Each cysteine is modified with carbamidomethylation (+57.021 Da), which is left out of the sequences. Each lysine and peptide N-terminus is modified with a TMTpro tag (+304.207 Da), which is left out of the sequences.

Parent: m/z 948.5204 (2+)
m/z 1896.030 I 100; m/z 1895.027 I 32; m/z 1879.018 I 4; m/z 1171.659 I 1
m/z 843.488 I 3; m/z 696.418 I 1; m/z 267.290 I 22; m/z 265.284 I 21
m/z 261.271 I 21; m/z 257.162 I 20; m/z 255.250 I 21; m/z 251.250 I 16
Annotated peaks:
696.418  y4
843.488  y5 +F
1171.659  y8 +NTI
1896.030  parent
Top candidate: QYENTIFTGSK, probability 0.90
Modified residues: only the fixed ones; Calculated mass: 1895.0286 Da; Share of listed intensity explained: 40%; Bonds covered: 3 of 10; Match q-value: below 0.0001; Measured neutral mass: 1895.026 Da

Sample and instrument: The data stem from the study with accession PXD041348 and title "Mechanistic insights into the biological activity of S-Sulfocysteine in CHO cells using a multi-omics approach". Source organism: Cricetulus griseus. Conditions of this sample: run type: fraction series; strain: CHO-K1 GS; material: cells; extract: tryptic peptides, high pH reversed-phase fraction; fraction: fraction 3. The digestion used trypsin. Data were collected on timsTOF Pro.